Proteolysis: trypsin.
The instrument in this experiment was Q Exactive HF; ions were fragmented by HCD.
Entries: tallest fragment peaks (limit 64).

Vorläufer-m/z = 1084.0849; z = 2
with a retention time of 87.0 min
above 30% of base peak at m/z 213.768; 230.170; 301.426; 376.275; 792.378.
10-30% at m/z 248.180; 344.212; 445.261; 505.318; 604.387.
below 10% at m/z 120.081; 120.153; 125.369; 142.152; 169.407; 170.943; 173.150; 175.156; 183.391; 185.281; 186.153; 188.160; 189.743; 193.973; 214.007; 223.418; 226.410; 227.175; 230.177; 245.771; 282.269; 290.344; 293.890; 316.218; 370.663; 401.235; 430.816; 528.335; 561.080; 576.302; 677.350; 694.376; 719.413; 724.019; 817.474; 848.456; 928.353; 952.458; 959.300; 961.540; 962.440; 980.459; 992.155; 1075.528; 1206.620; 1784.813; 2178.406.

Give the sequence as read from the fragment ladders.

The precursor sits at m/z 1084.0849 with charge 2+, so the neutral mass is 2166.155 Da.

y series, reading in from the C-terminus, initial value water plus a proton (19.018):
y1 376.275: +357.257 = K(+229.16)
y2 505.318: +129.043 = perhaps E
y3 604.387: +99.069 = V
y4 719.413: +115.026 = D
y5 848.456: +129.043 = E
y6 961.540: +113.084 = L/I
The gap from the last y ion to the whole peptide (MH+) is 1205.62, which corresponds to an unassigned stretch

Stepping through the b ions from the N-terminus, beginning from a proton (1.007):
b1 344.212: +343.205 = N with the terminal +229.16
b2 445.261: +101.049 = T
b3 576.302: +131.041 = M
b4 677.350: +101.048 = T
b5 792.378: +115.028 = D
b7 980.459: +188.081 = a gap, perhaps G + M, or S + T
b9 1206.620: +226.161 = perhaps L/I + L/I

So far the sequence reads [+229.1629]-NTMTD(188.081 Da)(226.161 Da)LEDV(129.043 Da)K[+229.1629], with masses in place of the unread parts. Each L may be isoleucine.

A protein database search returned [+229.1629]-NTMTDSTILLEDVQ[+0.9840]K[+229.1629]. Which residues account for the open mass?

- ST: calculated 188.080, observed 188.081
- IL: calculated 226.168, observed 226.161
- Q[+0.9840]: calculated 129.043, observed 129.043
The peptide's calculated mass is 2166.150 Da.

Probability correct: 0.99
Labelled peaks: 230.170 -> tag ion, 376.275 -> y1, 792.378 -> b5, 604.387 -> y3, 445.261 -> b2, 505.318 -> y2, 344.212 -> b1, 1206.620 -> b9, 961.540 -> y6, 848.456 -> y5, 719.413 -> y4, 316.218 -> a1, 962.440 -> b7-H2O, 677.350 -> b4, 980.459 -> b7, 576.302 -> b3, 1075.528 -> b8-H2O, 952.458 -> a7